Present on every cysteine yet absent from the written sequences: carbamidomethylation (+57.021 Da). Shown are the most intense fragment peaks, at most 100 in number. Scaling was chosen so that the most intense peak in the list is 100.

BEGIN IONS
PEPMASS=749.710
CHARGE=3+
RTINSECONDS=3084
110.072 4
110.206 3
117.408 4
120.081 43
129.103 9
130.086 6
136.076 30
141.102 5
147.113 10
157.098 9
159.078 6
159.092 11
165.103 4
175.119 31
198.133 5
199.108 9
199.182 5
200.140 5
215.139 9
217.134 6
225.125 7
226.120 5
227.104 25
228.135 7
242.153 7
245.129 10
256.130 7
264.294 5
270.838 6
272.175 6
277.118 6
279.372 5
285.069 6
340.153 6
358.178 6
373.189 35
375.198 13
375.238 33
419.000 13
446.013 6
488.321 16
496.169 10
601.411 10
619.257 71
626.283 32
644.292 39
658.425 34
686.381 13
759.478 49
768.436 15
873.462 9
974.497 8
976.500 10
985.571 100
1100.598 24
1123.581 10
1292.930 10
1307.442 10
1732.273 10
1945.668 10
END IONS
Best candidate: LQDEGTPFQMDPETGLITVR
Match probability: 90%
Alternatives: none
Mods: none | Calculated monoisotopic mass: 2246.0889 Da | Matched intensity: 66% | Neutral mass: 2246.108 Da
Interpreted peaks: 175.119 = y1 | 375.238 = y3 | 488.321 = y4 | 601.411 = y5 | 658.425 = y6 | 759.478 = y7 | 985.571 = y9 | 1100.598 = y10 | 242.153 = b2 | 644.292 = b6 | 225.125 = b2-NH3 | 340.153 = b3-NH3 | 626.283 = b6-H2O | 159.078 = GT internal | 199.108 = TP internal | 215.139 = IT internal | 217.134 = PF-CO internal | 227.104 = PE internal | 245.129 = PF internal | 256.130 = GTP internal | 373.189 = PFQ internal | 619.257 = PFQMD internal | 120.081 = imm F

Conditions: Sample: Homo sapiens. Proteins were proteolysed with trypsin. MS/MS fragmentation: HCD.